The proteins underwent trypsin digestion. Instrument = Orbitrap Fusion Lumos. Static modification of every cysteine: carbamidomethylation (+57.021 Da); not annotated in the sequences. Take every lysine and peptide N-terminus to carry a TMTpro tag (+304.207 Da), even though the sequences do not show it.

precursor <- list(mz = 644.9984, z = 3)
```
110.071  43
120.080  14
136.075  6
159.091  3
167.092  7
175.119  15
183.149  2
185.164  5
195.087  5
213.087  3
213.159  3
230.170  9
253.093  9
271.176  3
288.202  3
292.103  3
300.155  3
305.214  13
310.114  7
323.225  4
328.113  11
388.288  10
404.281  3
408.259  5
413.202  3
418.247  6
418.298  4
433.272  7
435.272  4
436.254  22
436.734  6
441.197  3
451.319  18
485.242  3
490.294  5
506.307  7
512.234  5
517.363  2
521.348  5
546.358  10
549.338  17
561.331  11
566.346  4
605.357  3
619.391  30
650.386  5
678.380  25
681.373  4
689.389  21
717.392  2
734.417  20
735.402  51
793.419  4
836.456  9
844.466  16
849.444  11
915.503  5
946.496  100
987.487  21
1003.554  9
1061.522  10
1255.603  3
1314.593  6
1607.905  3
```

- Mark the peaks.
  imm. H = 110.071 | imm. F = 120.080 | internal GH-CO = 167.092 | y1 = 175.119 | internal GH = 195.087 | internal DP = 213.087 | internal HD = 253.093 | y2-NH3 = 271.176 | y2 = 288.202 | internal LEG = 300.155 | whole tag = 305.214 | internal GHD = 310.114 | internal DPD = 328.113 | a1 = 408.259 | y3-NH3 = 418.247 | y3 = 435.272 | b1 = 436.254 | b5++ = 436.734 | internal PDDL = 441.197 | b6-H2O++ = 485.242 | y4 = 506.307 | internal PDDLA = 512.234 | a2 = 521.348 | b2 = 549.338 | y5 = 619.391 | a3 = 650.386 | b3 = 678.380 | b4-H2O = 717.392 | y6 = 734.417 | b4 = 735.402 | y7 = 849.444 | y8 = 946.496 | b6 = 987.487 | y9 = 1061.522 | y11 = 1255.603 | b9 = 1314.593

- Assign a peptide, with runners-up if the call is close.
  MLEGHDPDDLAFLR [0.99]

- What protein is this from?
  Mannosyl-oligosaccharide glucosidase (Mogs, Q80UM7), residues 519 to 532.

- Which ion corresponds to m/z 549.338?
  The peak at m/z 549.338 belongs to b2, i.e. the first 2 residues (ML), charge 1+.

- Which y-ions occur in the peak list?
  y1, y2, y3, y4, y5, y6, y7, y8, y9 and y11.

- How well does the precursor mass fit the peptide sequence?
  m/z calculated: 644.9985. Resulting error: -0.1 ppm.